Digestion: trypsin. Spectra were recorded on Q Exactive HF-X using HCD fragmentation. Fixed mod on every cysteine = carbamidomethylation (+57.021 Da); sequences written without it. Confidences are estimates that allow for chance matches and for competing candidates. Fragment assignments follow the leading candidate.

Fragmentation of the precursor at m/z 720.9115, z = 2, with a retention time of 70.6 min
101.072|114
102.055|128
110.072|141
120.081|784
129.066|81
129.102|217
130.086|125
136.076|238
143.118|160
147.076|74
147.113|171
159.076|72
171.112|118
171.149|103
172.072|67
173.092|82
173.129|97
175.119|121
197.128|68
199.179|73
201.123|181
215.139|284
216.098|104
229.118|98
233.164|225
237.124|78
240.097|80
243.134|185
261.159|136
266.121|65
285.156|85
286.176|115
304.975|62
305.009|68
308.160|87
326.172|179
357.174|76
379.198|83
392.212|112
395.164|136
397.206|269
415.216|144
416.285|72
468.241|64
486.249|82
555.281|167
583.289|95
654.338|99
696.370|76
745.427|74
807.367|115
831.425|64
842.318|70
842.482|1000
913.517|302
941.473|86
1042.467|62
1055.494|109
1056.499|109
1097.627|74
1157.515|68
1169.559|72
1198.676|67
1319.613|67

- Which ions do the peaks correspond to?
  147.113 y1 +K | 745.427 y6 | 842.482 y7 +P | 913.517 y8 +A | 1097.627 y10 +AL | 1198.676 y11 +T | 243.134 b2 +EI | 415.216 b4 +TA | 129.102 y1-H2O | 130.086 y1-NH3 | 326.172 b3-H2O | 397.206 b4-H2O | 102.055 a1 | 215.139 a2 | 286.176 internal ITA | 583.289 internal PPEMK | 696.370 internal PPEMKI

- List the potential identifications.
  EITALAPPEMKIK
Est. probability: 0.99

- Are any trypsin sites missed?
  missed=1; after K11.